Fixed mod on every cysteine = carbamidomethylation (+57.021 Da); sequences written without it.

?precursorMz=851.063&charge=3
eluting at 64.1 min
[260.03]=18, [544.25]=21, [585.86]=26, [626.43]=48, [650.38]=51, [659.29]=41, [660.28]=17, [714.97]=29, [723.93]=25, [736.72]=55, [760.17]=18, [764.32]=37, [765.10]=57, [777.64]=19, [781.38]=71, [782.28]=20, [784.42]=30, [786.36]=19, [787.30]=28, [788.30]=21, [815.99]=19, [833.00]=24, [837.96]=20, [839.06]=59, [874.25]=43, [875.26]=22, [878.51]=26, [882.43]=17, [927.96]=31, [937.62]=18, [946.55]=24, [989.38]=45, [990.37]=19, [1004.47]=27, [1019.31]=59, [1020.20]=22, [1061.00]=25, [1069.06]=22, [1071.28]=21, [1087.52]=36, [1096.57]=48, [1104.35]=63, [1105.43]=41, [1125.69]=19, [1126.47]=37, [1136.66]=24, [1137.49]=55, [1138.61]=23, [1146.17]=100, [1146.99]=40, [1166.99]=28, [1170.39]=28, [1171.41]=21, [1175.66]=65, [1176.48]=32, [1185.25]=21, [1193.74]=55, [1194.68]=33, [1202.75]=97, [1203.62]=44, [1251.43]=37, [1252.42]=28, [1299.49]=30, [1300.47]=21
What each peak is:
y2	260.03
y5	544.25
y6	659.29
y7	787.30
y8	874.25
y9	989.38
y10	1104.35
y11	1251.43
y11++	626.43
y19++	1069.06
y20++	1126.47
y21++	1175.66
b10	1071.28
b11	1170.39
b11++	585.86
b12	1299.49
b12++	650.38
b13++	723.93
b14++	781.38
b15++	839.06
b16++	882.43
b17++	946.55
b19++	1061.00
b20++	1096.57
b21++	1146.17
b22++	1202.75
b20-H2O++	1087.52
y6 isotope	660.28
y8 isotope	875.26
y9 isotope	990.37
y10 isotope	1105.43
b11 isotope	1171.41
y11 isotope	1252.42
b12 isotope	1300.47
Rank 1: SIVNN(deam)GHSFNVEFDDSQDNAVLK selected as M+1
Estimated probability: 0.90
Other contenders: nothing close
Modified residues: deamidation on N5; Molecular formula: C109H164N30O41; Calculated mass: 2549.1670 Da; Matched intensity: 58%; Backbone bonds with an ion: 16 of 22

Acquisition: Cleavage enzyme: trypsin. The experiment used CID for fragmentation. Low-resolution MS/MS; allow 0.5 m/z on fragment masses.